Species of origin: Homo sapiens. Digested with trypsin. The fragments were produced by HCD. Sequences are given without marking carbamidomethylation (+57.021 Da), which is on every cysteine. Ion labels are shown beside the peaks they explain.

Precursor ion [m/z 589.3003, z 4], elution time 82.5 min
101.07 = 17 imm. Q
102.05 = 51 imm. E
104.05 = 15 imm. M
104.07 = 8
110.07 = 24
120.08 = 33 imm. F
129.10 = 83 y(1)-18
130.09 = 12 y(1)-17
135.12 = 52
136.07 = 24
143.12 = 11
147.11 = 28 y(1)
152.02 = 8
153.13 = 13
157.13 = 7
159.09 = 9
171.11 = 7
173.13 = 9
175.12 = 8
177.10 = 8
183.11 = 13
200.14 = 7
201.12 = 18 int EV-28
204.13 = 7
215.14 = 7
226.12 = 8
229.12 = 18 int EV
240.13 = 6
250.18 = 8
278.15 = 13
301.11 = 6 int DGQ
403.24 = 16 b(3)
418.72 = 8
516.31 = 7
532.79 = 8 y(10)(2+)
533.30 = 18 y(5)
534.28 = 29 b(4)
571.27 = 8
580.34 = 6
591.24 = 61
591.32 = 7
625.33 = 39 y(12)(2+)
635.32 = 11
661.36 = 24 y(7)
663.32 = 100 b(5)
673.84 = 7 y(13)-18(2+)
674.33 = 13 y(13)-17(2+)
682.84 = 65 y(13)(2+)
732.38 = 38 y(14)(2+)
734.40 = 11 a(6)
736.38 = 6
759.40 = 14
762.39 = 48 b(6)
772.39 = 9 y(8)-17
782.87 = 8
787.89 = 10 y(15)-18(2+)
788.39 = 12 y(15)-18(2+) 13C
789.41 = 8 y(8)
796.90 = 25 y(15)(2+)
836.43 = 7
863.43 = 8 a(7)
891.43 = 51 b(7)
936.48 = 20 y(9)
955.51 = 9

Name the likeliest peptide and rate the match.
RFVMEVEVDGQKFQGAGSNKK [0.99]

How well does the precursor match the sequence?
Calculation gives m/z 589.3035, hence an error of -5.4 ppm.

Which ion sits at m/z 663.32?
The peak at m/z 663.32 is b(5): the first 5 residues (RFVME), charge 1+.

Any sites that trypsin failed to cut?
3, namely after R1, K12 and K20.

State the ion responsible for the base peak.
You are looking at b(5) at m/z 663.32, which corresponds to the first 5 residues (RFVME), charge 1+.